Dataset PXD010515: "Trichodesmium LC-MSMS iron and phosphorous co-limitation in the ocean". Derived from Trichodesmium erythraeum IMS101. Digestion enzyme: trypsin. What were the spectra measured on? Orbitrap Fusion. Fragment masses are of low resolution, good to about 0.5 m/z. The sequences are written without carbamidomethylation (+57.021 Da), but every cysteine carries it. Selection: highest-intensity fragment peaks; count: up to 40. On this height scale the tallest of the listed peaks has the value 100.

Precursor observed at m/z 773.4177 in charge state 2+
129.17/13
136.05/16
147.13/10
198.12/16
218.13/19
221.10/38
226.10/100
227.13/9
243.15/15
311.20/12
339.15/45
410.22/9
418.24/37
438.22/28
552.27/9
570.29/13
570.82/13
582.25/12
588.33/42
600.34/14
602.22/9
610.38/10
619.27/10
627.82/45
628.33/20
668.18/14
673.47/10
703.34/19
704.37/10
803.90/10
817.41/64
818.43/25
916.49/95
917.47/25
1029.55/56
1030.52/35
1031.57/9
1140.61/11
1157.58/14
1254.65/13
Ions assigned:
916.49  y9
817.41  y8
1029.55  y10
627.82  y12++
588.33  y6
221.10  b2
418.24  y4
1030.52  y10 isotope
818.43  y8 isotope
917.47  y9 isotope
218.13  y2
703.34  y7
1157.58  y11
1254.65  y12
570.29  y6-H2O or y11-H2O++
1140.61  y11-NH3
704.37  y7 isotope
147.13  y1
602.22  a6
Putative peptide: YGAPQIVNDGITVAK
Estimated confidence: near certain, 99%
Alternatives: -
Modifications: none | Chemical formula: C69H112N18O22 | Matched intensity: 60% | Backbone bonds with an ion: 11 of 14 | Source protein: Chaperonin GroEL 1 (groEL1, Q119S1) | Location: 43-57 | Taxon: Trichodesmium erythraeum | Neutral mass: 1544.821 Da | Residues whose order the peaks leave open: Y1-G2, G10-I11, T12-V13